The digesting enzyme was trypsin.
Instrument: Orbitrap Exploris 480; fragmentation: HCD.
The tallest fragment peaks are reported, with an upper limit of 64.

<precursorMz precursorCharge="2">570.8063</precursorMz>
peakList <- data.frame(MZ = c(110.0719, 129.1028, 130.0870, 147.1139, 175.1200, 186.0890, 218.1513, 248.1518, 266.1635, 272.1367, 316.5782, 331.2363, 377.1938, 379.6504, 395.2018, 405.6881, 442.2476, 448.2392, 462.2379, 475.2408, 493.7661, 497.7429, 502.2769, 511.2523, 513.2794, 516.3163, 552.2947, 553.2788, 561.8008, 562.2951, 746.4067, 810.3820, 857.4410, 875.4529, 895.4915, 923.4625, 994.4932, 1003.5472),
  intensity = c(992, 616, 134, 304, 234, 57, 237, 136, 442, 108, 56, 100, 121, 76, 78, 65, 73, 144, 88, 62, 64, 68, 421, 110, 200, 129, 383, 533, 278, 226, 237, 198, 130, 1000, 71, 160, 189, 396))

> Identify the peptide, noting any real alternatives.
#1 HKETEGQLAK: 99%

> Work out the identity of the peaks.
875.4529: y8
110.0719: H immonium
129.1028: y1-H2O
266.1635: b2
502.2769: y9++
1003.5472: y9
147.1139: y1
561.8008: precursor-H2O++
218.1513: y2
746.4067: y7
562.2951: precursor-NH3++
810.3820: b7
994.4932: b9
923.4625: b8
248.1518: b2-H2O
130.0870: y1-NH3
857.4410: y8-H2O
516.3163: y5
377.1938: b3-H2O
331.2363: y3
462.2379: b8++
395.2018: b3
405.6881: b7++
493.7661: y9-NH3++
186.0890: internal-GQ